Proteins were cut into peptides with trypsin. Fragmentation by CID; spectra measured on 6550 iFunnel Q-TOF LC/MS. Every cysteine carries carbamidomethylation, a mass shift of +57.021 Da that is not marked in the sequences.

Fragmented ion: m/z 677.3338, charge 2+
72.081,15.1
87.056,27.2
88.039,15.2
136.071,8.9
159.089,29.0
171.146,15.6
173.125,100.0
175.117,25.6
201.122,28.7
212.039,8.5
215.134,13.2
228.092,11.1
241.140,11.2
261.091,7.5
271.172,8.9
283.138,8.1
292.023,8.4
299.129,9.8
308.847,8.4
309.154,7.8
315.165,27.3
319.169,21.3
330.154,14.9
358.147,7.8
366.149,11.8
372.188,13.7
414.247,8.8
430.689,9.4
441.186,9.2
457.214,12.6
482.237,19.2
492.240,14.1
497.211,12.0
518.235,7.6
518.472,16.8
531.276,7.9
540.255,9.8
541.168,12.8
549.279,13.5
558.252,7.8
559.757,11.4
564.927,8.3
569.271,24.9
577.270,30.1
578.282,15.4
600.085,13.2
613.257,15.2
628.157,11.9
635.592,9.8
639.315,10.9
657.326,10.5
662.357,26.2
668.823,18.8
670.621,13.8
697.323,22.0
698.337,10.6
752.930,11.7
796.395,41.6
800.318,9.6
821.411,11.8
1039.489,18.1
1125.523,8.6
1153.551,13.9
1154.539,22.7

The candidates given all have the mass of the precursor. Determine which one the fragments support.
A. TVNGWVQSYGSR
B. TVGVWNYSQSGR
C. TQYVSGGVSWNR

Option: A; peptide: TVNGWVQSYGSR.

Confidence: 99%
Peak identities:
796.395,y7
577.270,y10 2+
159.089,W immonium
201.122,b2
315.165,b3
175.117,y1
569.271,y5
697.323,y6
319.169,y3
482.237,y4
668.823,p-NH3 2+
1039.489,y9
72.081,V immonium
1153.551,y10
372.188,b4
457.214,VNGW internal
639.315,b6-H2O
657.326,b6
540.255,b5-H2O
358.147,NGW internal